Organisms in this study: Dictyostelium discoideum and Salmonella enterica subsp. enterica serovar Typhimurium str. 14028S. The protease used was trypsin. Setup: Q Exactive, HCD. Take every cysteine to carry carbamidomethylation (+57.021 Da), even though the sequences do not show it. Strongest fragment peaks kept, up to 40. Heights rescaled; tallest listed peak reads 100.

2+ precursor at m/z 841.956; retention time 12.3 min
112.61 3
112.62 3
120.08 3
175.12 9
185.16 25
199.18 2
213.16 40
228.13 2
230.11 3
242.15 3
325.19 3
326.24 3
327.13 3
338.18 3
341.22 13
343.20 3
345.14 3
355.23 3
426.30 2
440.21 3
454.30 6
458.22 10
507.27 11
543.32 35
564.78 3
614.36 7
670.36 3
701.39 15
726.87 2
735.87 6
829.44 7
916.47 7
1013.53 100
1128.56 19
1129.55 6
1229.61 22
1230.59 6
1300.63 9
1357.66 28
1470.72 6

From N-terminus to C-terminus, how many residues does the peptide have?
17 residues long.

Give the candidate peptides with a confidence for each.
VLIGATDPSQSAPGTIR
Posterior probability: 0.99

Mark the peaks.
175.12 [y_1], 185.16 [a_2], 213.16 [b_2], 230.11 [GAT internal], 242.15 [IGA internal], 326.24 [b_3], 343.20 [IGAT internal], 345.14 [GATD internal], 355.23 [LIGA internal], 426.30 [a_5], 454.30 [b_5], 507.27 [y_10 2+], 543.32 [y_5], 564.78 [y_11 2+], 614.36 [y_6], 701.39 [y_7], 726.87 [y_15-H2O 2+], 735.87 [y_15 2+], 829.44 [y_8], 1013.53 [y_10], 1128.56 [y_11], 1229.61 [y_12], 1300.63 [y_13], 1357.66 [y_14]